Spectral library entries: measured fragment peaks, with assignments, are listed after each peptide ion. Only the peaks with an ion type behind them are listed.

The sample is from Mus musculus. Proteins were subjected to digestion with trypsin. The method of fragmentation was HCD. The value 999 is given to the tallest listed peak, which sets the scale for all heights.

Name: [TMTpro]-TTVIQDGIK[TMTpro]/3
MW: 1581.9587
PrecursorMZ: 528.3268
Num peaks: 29
216.098 16 internal QD-CO
242.150 100 internal IQ
244.093 138 internal QD
282.707 19 y2^2
301.114 59 internal QDG
305.214 34 cleaved tag
357.177 68 internal IQD
406.263 49 b1
414.198 20 internal IQDG
423.755 72 y5-H2O^2
451.321 999 y1
489.301 69 y6^2
507.312 181 b2
564.405 144 y2
578.385 91 a3
588.369 104 b3-H2O
606.380 921 b3
621.427 279 y3
691.469 30 a4
718.448 46 y4-H2O
719.464 496 b4
736.454 320 y4
846.504 35 y5-H2O
847.481 39 y5-NH3
847.524 49 b5
864.513 60 y5
962.549 40 b6
1002.543 15 b7-NH3
1019.571 208 b7
Reliability: 99%

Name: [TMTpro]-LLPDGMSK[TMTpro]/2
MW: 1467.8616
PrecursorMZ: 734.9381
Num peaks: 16
305.215 231 cleaved tag
390.304 181 a1
418.299 848 b1
451.321 201 y1
503.389 72 a2
531.383 659 b2
538.353 156 y2
726.415 505 y4
743.462 299 b4
782.477 53 b5-H2O
841.442 77 y5
920.483 45 y6-H2O
931.526 62 b6
938.494 999 y6
1018.557 49 b7
1051.577 297 y7
Reliability: 99%

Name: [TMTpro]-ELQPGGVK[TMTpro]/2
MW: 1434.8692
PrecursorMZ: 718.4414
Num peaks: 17
305.214 144 cleaved tag
434.258 291 b1
451.321 249 y1
519.346 35 a2
547.342 216 b2
550.390 69 y2
607.411 53 y3
647.406 81 a3
664.434 62 y4
675.401 712 b3
709.442 34 parent-H2O^2
761.485 999 y5
872.517 64 y6-NH3
886.500 52 b6
889.546 62 y6
985.567 130 b7
1002.630 146 y7
Reliability: 99%

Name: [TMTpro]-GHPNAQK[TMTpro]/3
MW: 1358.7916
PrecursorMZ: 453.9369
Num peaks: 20
250.152 138 b2^2
283.140 224 internal PNA
305.214 226 cleaved tag
355.699 204 b4^2
362.236 333 b1
391.219 118 b5^2
411.198 39 internal PNAQ
422.746 76 y5-NH3^2
431.260 194 y5^2
448.265 56 parent-NH3^3
451.321 576 y1
471.301 411 a2
499.295 999 b2
561.371 44 y2-H2O
562.352 93 y2-NH3
579.380 291 y2
650.416 421 y3
746.445 73 y4-H2O
764.459 175 y4
861.511 134 y5
Reliability: 99%

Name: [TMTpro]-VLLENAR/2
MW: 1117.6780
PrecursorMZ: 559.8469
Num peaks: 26
157.108 48 y1-H2O
158.092 238 y1-NH3
175.119 703 y1
229.130 289 y2-NH3
246.156 999 y2
297.120 69 internal ENA-H2O
305.214 71 cleaved tag
315.130 124 internal ENA
343.173 87 y3-NH3
357.177 30 internal LEN
360.199 262 y3
376.288 83 a1
404.283 245 b1
489.242 29 y4
517.368 227 b2
550.842 58 parent-H2O^2
551.334 31 parent-NH3^2
585.301 23 y5-NH3
602.326 56 y5
630.451 240 b3
715.410 219 y6
731.499 23 a4
759.495 303 b4
845.543 22 a5
873.537 172 b5
944.580 70 b6
Reliability: 99%

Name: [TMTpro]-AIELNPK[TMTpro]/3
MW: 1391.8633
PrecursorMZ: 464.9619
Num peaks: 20
228.135 67 internal LN
274.690 539 y2^2
305.215 69 cleaved tag
348.257 35 a1
376.252 289 b1
451.321 374 y1
461.342 33 a2
489.336 360 b2
530.363 13 y2-H2O
548.373 884 y2
590.385 66 a3
618.378 999 b3
645.390 16 y3-NH3
662.417 41 y3
703.469 40 a4
713.453 27 b4-H2O
731.463 327 b4
817.512 30 a5
828.480 41 b5-NH3
845.507 135 b5
Reliability: 95%